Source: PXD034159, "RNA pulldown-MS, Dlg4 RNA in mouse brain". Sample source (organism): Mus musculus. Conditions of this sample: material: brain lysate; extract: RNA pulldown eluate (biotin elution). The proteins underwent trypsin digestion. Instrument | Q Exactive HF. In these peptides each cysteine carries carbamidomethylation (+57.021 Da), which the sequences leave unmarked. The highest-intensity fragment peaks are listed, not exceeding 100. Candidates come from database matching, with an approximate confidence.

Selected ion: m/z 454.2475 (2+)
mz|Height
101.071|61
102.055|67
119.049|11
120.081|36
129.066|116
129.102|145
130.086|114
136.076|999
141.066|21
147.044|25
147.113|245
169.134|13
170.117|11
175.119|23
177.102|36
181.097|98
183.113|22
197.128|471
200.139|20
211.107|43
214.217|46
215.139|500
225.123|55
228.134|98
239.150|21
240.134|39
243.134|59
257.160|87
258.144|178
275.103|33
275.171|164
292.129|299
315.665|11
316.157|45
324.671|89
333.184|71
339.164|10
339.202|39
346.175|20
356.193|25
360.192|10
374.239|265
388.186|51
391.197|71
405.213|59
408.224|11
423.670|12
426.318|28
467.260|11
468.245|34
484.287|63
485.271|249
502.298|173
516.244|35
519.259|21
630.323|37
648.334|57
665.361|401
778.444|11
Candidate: EIYQVQK
Estimated confidence: 99%
Also possible: none in contention
Molecular formula: C41H66N10O13
Monoisotopic mass: 906.4811 Da
Error: -0.7 ppm
Intensity explained: 78%
Bonds covered: 6 of 6
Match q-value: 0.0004
Measured neutral mass: 906.480 Da
Marked peaks: 101.071 is Q immonium, 102.055 is a1, 129.102 is y1-H2O, 130.086 is y1-NH3, 136.076 is Y immonium, 147.113 is y1, 200.139 is int. QV-CO, 215.139 is a2, 225.123 is b2-H2O, 228.134 is int. QV, 243.134 is b2, 257.160 is y2-H2O, 258.144 is y2-NH3, 275.171 is y2, 292.129 is int. YQ, 324.671 is y5-NH3++, 333.184 is y5++, 356.193 is int. QVQ, 374.239 is y3, 388.186 is b3-H2O, 391.197 is int. YQV, 405.213 is int. IYQ, 484.287 is y4-H2O, 485.271 is y4-NH3, 502.298 is y4, 516.244 is b4-H2O, 519.259 is int. YQVQ, 648.334 is y5-NH3, 665.361 is y5, 778.444 is y6